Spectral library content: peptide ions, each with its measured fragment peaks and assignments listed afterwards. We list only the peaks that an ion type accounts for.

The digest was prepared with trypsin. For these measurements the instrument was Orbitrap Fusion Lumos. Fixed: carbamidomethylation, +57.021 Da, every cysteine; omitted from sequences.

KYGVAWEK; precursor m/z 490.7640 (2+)
101.106  6% = a1
102.054  4% = immonium E
129.102  100% = y1-H2O
130.086  16% = y1-NH3
136.076  23% = immonium Y
147.113  23% = y1
159.092  17% = immonium W
221.090  3% = internal YG
228.133  5% = internal GVA
230.127  2% = internal AW-CO
258.121  7% = internal AW
274.154  5% = b2-H2O
275.139  5% = b2-NH3
276.155  15% = y2
292.165  6% = b2
316.128  5% = internal WE
387.164  5% = internal AWE
391.196  8% = internal YGVA
414.212  7% = internal GVAW
431.228  3% = b4-NH3
462.233  27% = y3
502.267  2% = b5-NH3
519.290  6% = b5
533.271  27% = y4
632.339  6% = y5
689.359  73% = y6
834.414  9% = b7
852.423  90% = y7
980.522  43% = precursor
Assignment confidence: confident, 99%

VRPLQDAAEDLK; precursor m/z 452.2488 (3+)
101.071  22% = immonium Q
102.055  5% = immonium E
129.102  24% = y1-H2O
130.086  12% = y1-NH3
147.113  30% = y1
159.076  11% = internal DA-CO
173.093  4% = internal AE-CO
183.149  17% = internal PL-CO
187.071  9% = internal DA
201.086  10% = internal AE
211.143  10% = internal PL
227.065  8% = internal ED-H2O
239.150  72% = b2-NH3
244.093  6% = internal QD
245.075  7% = internal ED
256.176  50% = b2
258.109  8% = internal DAA
260.196  75% = y2
289.175  4% = b5-NH3²⁺
298.103  5% = internal AED-H2O
316.113  48% = internal AED
339.202  8% = internal PLQ
353.229  8% = b3
375.223  28% = y3
387.149  13% = internal DAAE
436.214  4% = y8-H2O²⁺
438.318  43% = a4
454.228  22% = internal PLQD
466.312  99% = b4
486.255  15% = y4-H2O
495.304  5% = internal RPLQ
504.266  35% = y4
566.378  14% = a5
575.302  81% = y5
594.372  40% = b5
646.338  34% = y6
692.371  21% = b6-NH3
709.398  100% = b6
743.350  7% = y7-H2O
761.366  64% = y7
763.405  11% = b7-NH3
780.435  8% = b7
872.397  12% = y8-NH3
Assignment confidence: confident, 99%

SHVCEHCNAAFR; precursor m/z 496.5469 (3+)
110.071  75% = immonium H
120.080  6% = immonium F
133.043  18% = immonium C(cam)
175.119  26% = y1
197.103  27% = a2
225.098  98% = b2
322.186  9% = y2
324.166  14% = b3
464.262  18% = y4
467.537  13% = y11³⁺
512.688  18% = b8²⁺
526.204  10% = internal HVCE
548.209  9% = b9²⁺
578.300  62% = y5
613.243  17% = b5
738.335  97% = y6
875.395  69% = y7
1004.443  16% = y8
1147.452  20% = y9-NH3
1164.464  58% = y9
1263.533  100% = y10
1487.630  45% = precursor
Assignment confidence: confident, 99%